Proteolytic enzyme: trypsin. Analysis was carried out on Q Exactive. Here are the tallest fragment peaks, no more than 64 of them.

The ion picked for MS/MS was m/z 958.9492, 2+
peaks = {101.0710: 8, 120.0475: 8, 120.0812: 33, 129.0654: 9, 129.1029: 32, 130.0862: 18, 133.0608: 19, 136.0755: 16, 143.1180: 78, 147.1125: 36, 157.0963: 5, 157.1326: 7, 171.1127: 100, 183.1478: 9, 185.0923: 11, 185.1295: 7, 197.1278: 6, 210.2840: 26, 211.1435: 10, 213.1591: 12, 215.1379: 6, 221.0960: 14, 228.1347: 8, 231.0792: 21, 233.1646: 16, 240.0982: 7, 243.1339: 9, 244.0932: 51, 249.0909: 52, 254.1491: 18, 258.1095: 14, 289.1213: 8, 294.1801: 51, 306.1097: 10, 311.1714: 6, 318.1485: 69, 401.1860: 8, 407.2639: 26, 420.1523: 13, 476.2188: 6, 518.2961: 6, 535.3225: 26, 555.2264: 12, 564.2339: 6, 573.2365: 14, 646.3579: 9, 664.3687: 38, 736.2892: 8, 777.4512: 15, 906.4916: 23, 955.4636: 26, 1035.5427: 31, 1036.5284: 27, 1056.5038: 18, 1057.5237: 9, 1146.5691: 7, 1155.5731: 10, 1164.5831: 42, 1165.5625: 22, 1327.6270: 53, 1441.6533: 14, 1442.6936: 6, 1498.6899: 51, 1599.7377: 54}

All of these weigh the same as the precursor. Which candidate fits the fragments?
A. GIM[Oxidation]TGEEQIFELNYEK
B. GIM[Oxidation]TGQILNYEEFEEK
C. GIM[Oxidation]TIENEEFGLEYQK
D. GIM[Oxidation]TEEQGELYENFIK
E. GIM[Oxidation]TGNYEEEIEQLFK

E. In terms of matched b and y ions, the counts are 6 for A, 6 for B, 5 for C, 6 for D and 15 for E.

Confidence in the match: confident
Peak annotations: immonium Q (101.0710), immonium F (120.0812), y1-18 (129.1029), y1-17 (130.0862), immonium Y (136.0755), a2 (143.1180), y1 (147.1125), b2 (171.1127), int(EI-28) (215.1379), int(M[Oxidation]T-28) (221.0960), int(M[Oxidation]T-18) (231.0792), int(EQ-18) (240.0982), int(EI) (243.1339), int(M[Oxidation]T) (249.0909), b3-64 (254.1491), int(EQ) (258.1095), y2 (294.1801), int(M[Oxidation]TG) (306.1097), b3 (318.1485), b4-18 (401.1860), y3 (407.2639), int(M[Oxidation]TGN) (420.1523), b5 (476.2188), y4-17 (518.2961), y4 (535.3225), b6-17 (573.2365), y5-18 (646.3579), y5 (664.3687), b7-17 (736.2892), y6 (777.4512), y7 (906.4916), y8 (1035.5427), y9-18 (1146.5691), y9 (1164.5831), y10 (1327.6270), y12 (1498.6899), y13 (1599.7377)